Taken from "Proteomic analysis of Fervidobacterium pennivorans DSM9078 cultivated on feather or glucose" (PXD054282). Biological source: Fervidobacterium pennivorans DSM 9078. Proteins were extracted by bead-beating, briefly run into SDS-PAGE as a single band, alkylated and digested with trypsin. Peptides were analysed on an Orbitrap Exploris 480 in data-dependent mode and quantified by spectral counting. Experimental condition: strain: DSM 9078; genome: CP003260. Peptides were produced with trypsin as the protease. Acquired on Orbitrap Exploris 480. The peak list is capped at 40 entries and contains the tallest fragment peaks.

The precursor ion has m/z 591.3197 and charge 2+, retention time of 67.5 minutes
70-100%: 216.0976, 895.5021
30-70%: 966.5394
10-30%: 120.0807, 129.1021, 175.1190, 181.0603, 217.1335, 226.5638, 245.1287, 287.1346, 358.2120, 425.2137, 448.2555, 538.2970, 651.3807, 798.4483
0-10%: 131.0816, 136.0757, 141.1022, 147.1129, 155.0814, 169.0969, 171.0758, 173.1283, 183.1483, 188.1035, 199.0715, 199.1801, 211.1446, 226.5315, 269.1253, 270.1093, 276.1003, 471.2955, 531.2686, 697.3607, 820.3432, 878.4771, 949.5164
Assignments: 175.1190 [y1 +R]; 425.2137 [y3 +SY]; 538.2970 [y4 +I]; 651.3807 [y5 +L]; 798.4483 [y6 +F]; 895.5021 [y7 +P]; 448.2555 [y7(2+)]; 966.5394 [y8 +A]; 216.0976 [b2 +SQ]; 287.1346 [b3 +A]; 878.4771 [y7-NH3]; 949.5164 [y8-NH3]; 199.0715 [b2-NH3]; 269.1253 [b3-H2O]; 270.1093 [b3-NH3]; 188.1035 [a2]; 141.1022 [internal AP-CO]; 169.0969 [internal AP]; 217.1335 [internal PF-CO]; 245.1287 [internal PF]; 358.2120 [internal PFL]; 471.2955 [internal PFLI]; 120.0807 [imm F]; 136.0757 [imm Y]
Candidates:
* SQAPFLISYR (prob. 0.50)
* SQAPFLLSYR (prob. 0.50)
The sequence fits with Ile and with Leu.
Measured neutral mass: 1180.625 Da